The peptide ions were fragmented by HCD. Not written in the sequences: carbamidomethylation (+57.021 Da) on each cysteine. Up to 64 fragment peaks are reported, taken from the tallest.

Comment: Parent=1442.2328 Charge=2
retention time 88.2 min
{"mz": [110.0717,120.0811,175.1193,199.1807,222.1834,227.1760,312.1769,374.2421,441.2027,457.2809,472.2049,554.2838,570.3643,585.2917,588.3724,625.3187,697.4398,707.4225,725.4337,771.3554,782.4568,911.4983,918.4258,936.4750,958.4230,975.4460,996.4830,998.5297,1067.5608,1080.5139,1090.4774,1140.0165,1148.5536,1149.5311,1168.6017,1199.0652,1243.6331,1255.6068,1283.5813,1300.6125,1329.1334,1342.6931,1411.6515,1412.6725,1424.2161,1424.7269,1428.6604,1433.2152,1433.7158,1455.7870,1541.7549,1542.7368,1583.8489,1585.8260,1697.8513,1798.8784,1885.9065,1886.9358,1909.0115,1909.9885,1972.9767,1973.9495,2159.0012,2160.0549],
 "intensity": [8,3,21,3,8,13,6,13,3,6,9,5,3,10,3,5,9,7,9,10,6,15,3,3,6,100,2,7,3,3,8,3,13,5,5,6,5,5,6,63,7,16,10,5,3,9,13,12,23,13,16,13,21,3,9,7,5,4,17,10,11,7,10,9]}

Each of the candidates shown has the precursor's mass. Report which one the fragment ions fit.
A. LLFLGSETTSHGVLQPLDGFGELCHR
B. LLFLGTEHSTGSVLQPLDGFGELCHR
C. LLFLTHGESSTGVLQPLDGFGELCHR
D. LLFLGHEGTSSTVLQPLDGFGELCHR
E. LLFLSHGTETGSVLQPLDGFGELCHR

Option C.

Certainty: near certain, 99%
Assignments: y8 975.45 | y11 1300.61 | precursor-NH3²⁺ 1433.72 | b15 1583.85 | y1 175.12 | b18 1909.01 | y13 1541.75 | b13 1342.69 | b8 911.50 | y12 1428.66 | b2 227.18 | b14 1455.79 | y21²⁺ 1148.55 | b3 374.24 | precursor-H2O²⁺ 1433.22 | y18 1972.98 | y4 585.29 | y6 771.36 | y12-NH3 1411.65 | y20 2159.00 | y15 1697.85 | b6 725.43 | a6 697.44 | y3 472.20 | y9 1090.48 | imm. H 110.07 | b6-H2O 707.42 | y24²⁺ 1329.13 | b9 998.53 | y16 1798.88 | y22²⁺ 1199.07 | y8-NH3 958.42 | y2 312.18 | y11-NH3 1283.58 | b7 782.46 | b12 1243.63 | y23²⁺ 1255.61 | y17 1885.91 | b11-H2O 1168.60 | a2 199.18 | imm. F 120.08 | b10-H2O 1067.56 | y21-NH3²⁺ 1140.02 | y7 918.43 | b5 588.37 | b5-H2O 570.36